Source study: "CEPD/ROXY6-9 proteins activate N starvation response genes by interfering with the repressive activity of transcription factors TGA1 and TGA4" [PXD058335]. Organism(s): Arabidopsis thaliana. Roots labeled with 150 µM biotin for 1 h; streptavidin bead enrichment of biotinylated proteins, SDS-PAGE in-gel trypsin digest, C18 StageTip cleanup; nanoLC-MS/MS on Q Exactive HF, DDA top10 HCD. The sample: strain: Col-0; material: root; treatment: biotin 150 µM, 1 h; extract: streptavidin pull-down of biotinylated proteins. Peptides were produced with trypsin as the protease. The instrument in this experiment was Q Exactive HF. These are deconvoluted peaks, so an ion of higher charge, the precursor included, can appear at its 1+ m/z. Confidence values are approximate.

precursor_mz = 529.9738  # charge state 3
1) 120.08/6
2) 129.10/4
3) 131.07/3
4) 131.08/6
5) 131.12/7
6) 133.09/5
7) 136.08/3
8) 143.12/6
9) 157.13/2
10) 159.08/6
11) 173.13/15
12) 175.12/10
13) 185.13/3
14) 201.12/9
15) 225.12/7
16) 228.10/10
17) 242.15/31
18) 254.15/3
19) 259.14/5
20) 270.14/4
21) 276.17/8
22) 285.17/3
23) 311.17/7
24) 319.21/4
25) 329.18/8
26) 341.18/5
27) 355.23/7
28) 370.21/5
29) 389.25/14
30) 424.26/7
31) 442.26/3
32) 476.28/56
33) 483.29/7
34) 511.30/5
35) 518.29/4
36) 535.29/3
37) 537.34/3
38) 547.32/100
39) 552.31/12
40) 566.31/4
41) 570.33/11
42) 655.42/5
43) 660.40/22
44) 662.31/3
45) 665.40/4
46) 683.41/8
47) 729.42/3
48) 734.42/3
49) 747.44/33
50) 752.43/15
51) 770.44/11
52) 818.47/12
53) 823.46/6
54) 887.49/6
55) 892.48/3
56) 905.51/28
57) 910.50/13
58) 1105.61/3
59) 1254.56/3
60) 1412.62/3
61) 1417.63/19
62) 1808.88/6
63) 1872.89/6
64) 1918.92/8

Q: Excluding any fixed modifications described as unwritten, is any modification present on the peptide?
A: No modifications to list.

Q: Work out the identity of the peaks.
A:
175.12: y1 +R
276.17: y2 +T
389.25: y3 +L
476.28: y4 +S
547.32: y5 +A
660.40: y6 +L
747.44: y7 +S
818.47: y8 +A
905.51: y9 +S
1105.61: y11 +SI
242.15: b2 +IQ
355.23: b3 +L
483.29: b4 +Q
570.33: b5 +S
683.41: b6 +I
770.44: b7 +S
259.14: y2-NH3
729.42: y7-H2O
887.49: y9-H2O
225.12: b2-NH3
552.31: b5-H2O
665.40: b6-H2O
752.43: b7-H2O
823.46: b8-H2O
910.50: b9-H2O
655.42: a6
131.08: int SA-CO
157.13: int LA-CO
159.08: int SA
173.13: int SI-CO
185.13: int LA
201.12: int SI
311.17: int LQS-H2O
329.18: int LQS
370.21: int QLQ
442.26: int LQSI

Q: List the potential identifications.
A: IQLQSISASLASLTR (confidence 99%)

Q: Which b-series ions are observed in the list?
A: b2, b3, b4, b5, b6 and b7.

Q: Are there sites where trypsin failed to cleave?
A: Zero missed sites.

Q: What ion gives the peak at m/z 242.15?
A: Peak m/z 242.15 -> b2: the first 2 residues (IQ), charge 1+.